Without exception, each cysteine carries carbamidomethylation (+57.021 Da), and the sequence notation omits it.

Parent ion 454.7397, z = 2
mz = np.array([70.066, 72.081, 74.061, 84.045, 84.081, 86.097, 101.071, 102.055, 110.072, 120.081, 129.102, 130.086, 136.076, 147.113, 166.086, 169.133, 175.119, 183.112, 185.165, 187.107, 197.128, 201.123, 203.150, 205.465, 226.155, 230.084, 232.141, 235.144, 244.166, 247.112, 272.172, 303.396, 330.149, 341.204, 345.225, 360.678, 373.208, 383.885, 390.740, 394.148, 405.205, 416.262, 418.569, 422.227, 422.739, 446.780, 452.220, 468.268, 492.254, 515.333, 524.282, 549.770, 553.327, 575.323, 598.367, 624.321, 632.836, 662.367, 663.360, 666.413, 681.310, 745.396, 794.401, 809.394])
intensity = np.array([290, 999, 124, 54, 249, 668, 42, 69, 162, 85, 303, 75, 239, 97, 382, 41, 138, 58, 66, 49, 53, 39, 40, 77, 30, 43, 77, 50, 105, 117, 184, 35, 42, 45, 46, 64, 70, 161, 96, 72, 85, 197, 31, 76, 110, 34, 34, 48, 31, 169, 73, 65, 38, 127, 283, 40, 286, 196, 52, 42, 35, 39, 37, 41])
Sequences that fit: {"VM[+15.9949]M[+15.9949]VALGR": "confident"}
PTMs: oxidation on M2 and oxidation on M3
Elemental formula: C37H69N11O11S2
Calculated mass: 907.4619 Da
Precursor mass error: +3.2 ppm
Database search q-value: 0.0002
From protein: mRNA turnover protein 4 homolog (MRTO4, Q9UKD2)
Location: 72-79
Protein's organism: Homo sapiens
Order not shown by the fragments: none
Peak annotations: 72.08 is imm V, 86.10 is imm L/I, 175.12 is y1, 183.11 is b2-CH4SO, 232.14 is y2, 247.11 is b2, 330.15 is b3-CH4SO, 345.23 is y3, 373.21 is y7-CH4SO²⁺, 394.15 is b3, 405.21 is y7²⁺, 416.26 is y4, 422.74 is parent-CH4SO²⁺, 515.33 is y5, 598.37 is y6-CH4SO, 662.37 is y6

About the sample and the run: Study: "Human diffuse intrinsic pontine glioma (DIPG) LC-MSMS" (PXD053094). Sampled organism(s): Homo sapiens. Recorded for this sample: material: anti-Flag immunoprecipitate from whole-cell lysate; extract: Flag affinity pull-down, SDS-PAGE gel bands. Proteins were cut into peptides with trypsin. Tandem mass spectra were obtained on Q Exactive HF by means of HCD fragmentation.